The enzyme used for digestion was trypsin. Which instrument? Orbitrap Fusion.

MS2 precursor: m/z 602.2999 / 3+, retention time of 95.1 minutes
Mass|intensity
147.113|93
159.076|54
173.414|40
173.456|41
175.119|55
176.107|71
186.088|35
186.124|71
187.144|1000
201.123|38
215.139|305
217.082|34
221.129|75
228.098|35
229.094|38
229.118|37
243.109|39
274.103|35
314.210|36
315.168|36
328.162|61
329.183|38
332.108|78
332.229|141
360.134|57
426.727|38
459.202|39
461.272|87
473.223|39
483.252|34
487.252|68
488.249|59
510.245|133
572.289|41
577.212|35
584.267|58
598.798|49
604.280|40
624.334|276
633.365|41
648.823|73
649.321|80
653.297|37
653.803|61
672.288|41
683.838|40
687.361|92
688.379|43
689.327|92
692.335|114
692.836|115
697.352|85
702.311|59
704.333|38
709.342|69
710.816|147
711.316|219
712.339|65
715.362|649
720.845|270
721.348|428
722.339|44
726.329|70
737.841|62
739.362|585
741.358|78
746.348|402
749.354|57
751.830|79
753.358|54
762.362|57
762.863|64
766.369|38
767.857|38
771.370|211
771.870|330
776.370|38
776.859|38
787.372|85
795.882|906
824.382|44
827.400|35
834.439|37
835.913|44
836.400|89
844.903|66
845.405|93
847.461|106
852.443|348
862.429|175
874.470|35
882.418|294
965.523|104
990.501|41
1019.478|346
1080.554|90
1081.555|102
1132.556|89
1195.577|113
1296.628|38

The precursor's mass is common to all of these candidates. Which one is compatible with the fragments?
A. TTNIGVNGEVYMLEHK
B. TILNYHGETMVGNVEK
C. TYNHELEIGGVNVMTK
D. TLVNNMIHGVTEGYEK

Best fit: D

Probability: 0.99
Assignments:
m/z 147.113: y1
m/z 187.144: a2
m/z 215.139: b2
m/z 314.210: b3
m/z 328.162: internal VNN
m/z 360.134: internal NNM
m/z 459.202: internal VNNM
m/z 510.245: y9++
m/z 683.838: b13++
m/z 689.327: y12++
m/z 726.329: y6
m/z 737.841: y13-NH3++
m/z 746.348: y13++
m/z 787.372: y14-NH3++
m/z 795.882: y14++
m/z 882.418: y8
m/z 1019.478: y9
m/z 1132.556: y10
Likely interfering peptide: KAESADIFTGSTDDLIDYEGKK [z=4] - b3 329.183, y3 332.229, y4 461.272, b5 487.252, y5 624.334, b7 715.362, y6 739.362, y7 852.443, b8 862.429, y8 965.523, y9 1080.554, y10 1195.577, y11 1296.628